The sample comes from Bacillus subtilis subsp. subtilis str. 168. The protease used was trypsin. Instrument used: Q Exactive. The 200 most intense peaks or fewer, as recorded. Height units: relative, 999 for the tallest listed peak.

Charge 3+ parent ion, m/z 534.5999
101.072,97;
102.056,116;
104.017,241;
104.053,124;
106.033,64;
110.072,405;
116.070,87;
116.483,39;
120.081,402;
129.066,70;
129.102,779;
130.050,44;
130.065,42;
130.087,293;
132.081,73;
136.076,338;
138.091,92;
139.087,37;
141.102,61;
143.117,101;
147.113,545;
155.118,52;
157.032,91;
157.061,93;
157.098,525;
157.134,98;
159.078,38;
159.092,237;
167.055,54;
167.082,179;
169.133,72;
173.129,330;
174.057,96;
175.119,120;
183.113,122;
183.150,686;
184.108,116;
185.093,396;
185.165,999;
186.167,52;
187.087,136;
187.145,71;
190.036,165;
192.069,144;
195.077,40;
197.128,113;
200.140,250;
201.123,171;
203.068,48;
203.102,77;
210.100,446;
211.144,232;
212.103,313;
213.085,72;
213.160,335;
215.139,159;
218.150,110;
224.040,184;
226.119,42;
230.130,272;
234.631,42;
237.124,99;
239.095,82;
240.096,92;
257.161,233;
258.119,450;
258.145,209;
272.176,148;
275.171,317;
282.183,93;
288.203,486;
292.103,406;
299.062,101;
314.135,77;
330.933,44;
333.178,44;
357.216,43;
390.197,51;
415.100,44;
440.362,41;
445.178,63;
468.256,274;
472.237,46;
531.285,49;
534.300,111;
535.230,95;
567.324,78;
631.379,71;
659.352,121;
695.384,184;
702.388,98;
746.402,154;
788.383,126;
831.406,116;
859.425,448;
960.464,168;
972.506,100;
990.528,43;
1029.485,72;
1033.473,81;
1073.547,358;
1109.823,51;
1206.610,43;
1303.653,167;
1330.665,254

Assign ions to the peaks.
129.102 y1-H2O
147.113 y1
157.098 a2
185.093 b2
275.171 y2
130.087 y1-NH3
257.161 y2-H2O
258.145 y2-NH3
167.082 b2-H2O
1303.653 y11
746.402 y6
187.087 y3-NH3²⁺
104.053 immonium M
102.056 immonium E
972.506 y8-H2O
101.072 immonium Q
138.091 y2²⁺
631.379 y5
390.197 y3
990.528 y8
1206.610 y10

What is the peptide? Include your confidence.
SPNPSEMLDKLDQK - 99%

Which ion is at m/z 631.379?
The ion y5 accounts for m/z 631.379: the last 5 residues (KLDQK), charge 1+.